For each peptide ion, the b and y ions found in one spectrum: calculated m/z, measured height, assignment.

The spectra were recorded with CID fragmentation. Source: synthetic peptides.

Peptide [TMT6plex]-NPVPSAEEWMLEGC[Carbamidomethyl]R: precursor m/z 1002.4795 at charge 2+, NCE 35
```text
344.213 300 (b1)
392.171 110 (y3)
441.266 190 (b2)
521.214 30 (y4)
540.334 420 (b3)
634.298 40 (y5)
724.419 30 (b5)
732.816 50 (y12++)
765.338 60 (y6)
795.456 40 (b6)
830.877 30 (y14++)
924.499 110 (b7)
951.418 240 (y7)
1053.541 140 (b8)
1080.460 140 (y8)
1209.503 70 (y9)
1239.621 50 (b9)
1280.540 60 (y10)
1367.572 60 (y11)
1370.661 60 (b10)
1464.625 999 (y12)
1483.745 40 (b11)
1563.693 40 (y13)
1612.788 100 (b12)
1660.746 559 (y14)
1829.840 30 (b14)
```

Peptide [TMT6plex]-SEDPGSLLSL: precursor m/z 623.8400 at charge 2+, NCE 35
```text
219.134 333 (y2)
332.218 200 (y3)
445.302 133 (y4)
561.272 400 (b3)
686.408 266 (y7)
802.378 333 (b6)
915.462 932 (b7)
1028.546 999 (b8)
```

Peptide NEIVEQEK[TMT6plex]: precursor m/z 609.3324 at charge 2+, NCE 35
```text
244.093 250 (b2)
357.177 979 (b3)
376.276 709 (y1)
381.713 30 (y4++)
431.248 20 (y5++)
456.245 490 (b4)
487.790 310 (y6++)
505.318 609 (y2)
552.311 70 (y7++)
585.288 310 (b5)
633.377 549 (y3)
713.346 270 (b6)
762.419 989 (y4)
842.389 420 (b7)
861.488 999 (y5)
974.572 240 (y6)
```

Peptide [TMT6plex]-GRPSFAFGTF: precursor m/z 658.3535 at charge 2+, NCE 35
```text
267.134 45 (y2)
287.192 11 (b1)
324.155 11 (y3)
387.727 34 (b5++)
423.245 170 (b6++)
443.293 148 (b2)
471.224 23 (y4)
496.779 329 (b7++)
515.261 23 (y9++)
525.290 307 (b8++)
540.346 45 (b3)
542.261 11 (y5)
575.814 999 (b9++)
627.378 148 (b4)
689.329 11 (y6)
774.446 57 (b5)
845.483 227 (b6)
873.414 68 (y8)
992.552 159 (b7)
1029.515 23 (y9)
1049.573 170 (b8)
1150.621 45 (b9)
```

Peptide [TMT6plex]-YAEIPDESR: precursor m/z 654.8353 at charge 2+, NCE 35
```text
262.151 509 (y2)
391.194 629 (y3)
393.234 180 (b1)
464.271 100 (b2)
506.221 20 (y4)
593.313 589 (b3)
603.273 170 (y5)
706.397 669 (b4)
716.357 350 (y6)
803.450 20 (b5)
845.400 100 (y7)
916.437 270 (y8)
918.477 999 (b6)
1047.520 589 (b7)
1134.552 90 (b8)
```

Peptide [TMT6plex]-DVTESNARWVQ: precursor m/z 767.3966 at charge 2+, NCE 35
```text
345.197 350 (b1)
444.266 110 (b2)
545.313 110 (b3)
551.788 480 (b8++)
588.325 60 (y4)
644.828 420 (b9++)
659.362 100 (y5)
674.356 270 (b4)
694.362 999 (b10++)
761.388 20 (b5)
773.405 20 (y6)
860.437 270 (y7)
875.431 170 (b6)
946.468 110 (b7)
989.480 90 (y8)
1090.528 280 (y9)
1102.569 30 (b8)
1189.596 290 (y10)
1387.717 50 (b10)
```

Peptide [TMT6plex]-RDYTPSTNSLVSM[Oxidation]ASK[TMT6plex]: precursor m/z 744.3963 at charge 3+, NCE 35
```text
376.276 125 (y1)
384.710 31 (y5++)
463.308 312 (y2)
501.298 62 (b2)
534.345 343 (y3)
582.796 62 (b8++)
626.312 281 (b9++)
664.362 62 (b3)
681.380 125 (y4)
682.854 468 (b10++)
685.363 31 (y11++)
732.388 999 (b11++)
733.890 94 (y12++)
765.409 94 (b4)
768.412 437 (y5)
775.904 250 (b12++)
849.422 250 (b13++)
865.945 31 (y14++)
867.481 187 (y6)
884.940 281 (b14++)
928.456 125 (b15++)
980.565 62 (y7)
1364.701 62 (b10)
1463.769 62 (b11)
```

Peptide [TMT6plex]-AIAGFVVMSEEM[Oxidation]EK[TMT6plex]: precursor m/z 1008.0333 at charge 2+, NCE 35
```text
376.276 333 (y1)
414.291 333 (b2)
485.328 333 (b3)
542.350 333 (b4)
689.418 666 (b5)
788.487 999 (b6)
887.555 833 (b7)
1018.596 333 (b8)
1128.511 500 (y7)
1227.580 500 (y8)
1326.648 333 (y9)
1363.713 166 (b11)
1530.738 333 (y11)
1601.775 166 (y12)
```

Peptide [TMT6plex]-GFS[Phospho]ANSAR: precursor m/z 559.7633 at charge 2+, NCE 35
```text
175.119 150 (y1)
246.156 90 (y2)
259.638 10 (y5++)
287.192 50 (b1)
333.188 130 (y3)
343.137 10 (y6++)
416.671 20 (y7++)
434.260 70 (b2)
447.231 110 (y4)
518.268 999 (y5)
601.258 50 (b3)
672.296 30 (b4)
685.266 40 (y6)
786.339 150 (b5)
832.335 20 (y7)
873.371 20 (b6)
944.408 60 (b7)
```

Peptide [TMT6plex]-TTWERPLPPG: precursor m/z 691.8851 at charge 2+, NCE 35
```text
270.145 979 (y3)
331.218 200 (b1)
432.266 180 (b2)
452.248 450 (b5++)
476.256 20 (y8++)
480.282 60 (y5)
500.774 120 (b6++)
526.780 30 (y9++)
557.316 969 (b7++)
605.843 999 (b8++)
618.345 310 (b3)
636.383 609 (y6)
654.369 270 (b9++)
747.387 629 (b4)
765.425 210 (y7)
903.489 330 (b5)
951.505 290 (y8)
1000.541 30 (b6)
1052.552 480 (y9)
1113.625 470 (b7)
1210.678 40 (b8)
```

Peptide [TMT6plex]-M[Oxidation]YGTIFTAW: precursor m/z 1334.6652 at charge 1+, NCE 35
```text
524.250 10 (y4)
540.269 30 (b2)
597.290 40 (b3)
698.338 180 (b4)
738.382 10 (y6)
795.404 20 (y7)
811.422 350 (b5)
958.467 340 (y8)
1059.538 420 (b7)
1130.575 999 (b8)
```